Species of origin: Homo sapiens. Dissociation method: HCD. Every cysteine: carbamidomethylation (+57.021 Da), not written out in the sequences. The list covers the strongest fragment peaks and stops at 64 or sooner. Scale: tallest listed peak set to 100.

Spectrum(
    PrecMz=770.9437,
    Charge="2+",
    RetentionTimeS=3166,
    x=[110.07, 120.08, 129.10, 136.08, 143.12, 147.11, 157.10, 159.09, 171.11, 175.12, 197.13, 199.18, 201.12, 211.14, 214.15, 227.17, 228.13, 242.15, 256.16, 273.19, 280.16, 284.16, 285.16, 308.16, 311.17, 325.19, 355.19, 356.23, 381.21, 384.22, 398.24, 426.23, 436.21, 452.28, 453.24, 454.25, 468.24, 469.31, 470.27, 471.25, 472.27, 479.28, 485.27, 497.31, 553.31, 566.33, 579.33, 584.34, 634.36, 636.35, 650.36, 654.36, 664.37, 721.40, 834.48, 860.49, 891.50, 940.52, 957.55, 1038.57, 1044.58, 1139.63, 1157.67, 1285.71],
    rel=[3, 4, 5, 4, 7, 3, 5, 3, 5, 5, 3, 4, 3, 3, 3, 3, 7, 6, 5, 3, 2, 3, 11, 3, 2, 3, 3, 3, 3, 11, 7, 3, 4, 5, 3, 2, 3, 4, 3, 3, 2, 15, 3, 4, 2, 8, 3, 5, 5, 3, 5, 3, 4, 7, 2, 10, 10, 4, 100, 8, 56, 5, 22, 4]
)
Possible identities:
* VGVQLSPPVTFQLR | near certain, 99%
Modifications: none | Molecular formula: C71H117N19O19 | Error: -2.9 ppm | Intensity explained: 72% | Protein match: Nucleoplasmin-2 (NPM2, Q86SE8) | Residues: 94-107 | Protein's organism: Homo sapiens
Peaks accounted for: 957.55 y8 | 1044.58 y9 | 1157.67 y10 | 479.28 y8^2 | 384.22 b4 | 285.16 int GVQ | 860.49 y7 | 566.33 b6-H2O | 398.24 int GVQL | 228.13 int VQ | 242.15 int QL | 256.16 b3 | 634.36 y11-H2O^2 | 129.10 a2 | 175.12 y1 | 157.10 b2 | 584.34 b6 | 664.37 y5 | 1285.71 y11 | 497.31 b5 | 469.31 a5 | 940.52 y8-NH3 | 120.08 imm F | 381.21 int SPPV | 426.23 int QLSP | 214.15 int QL-CO | 201.12 int LS | 356.23 a4 | 197.13 int PV | 470.27 y8-H2O^2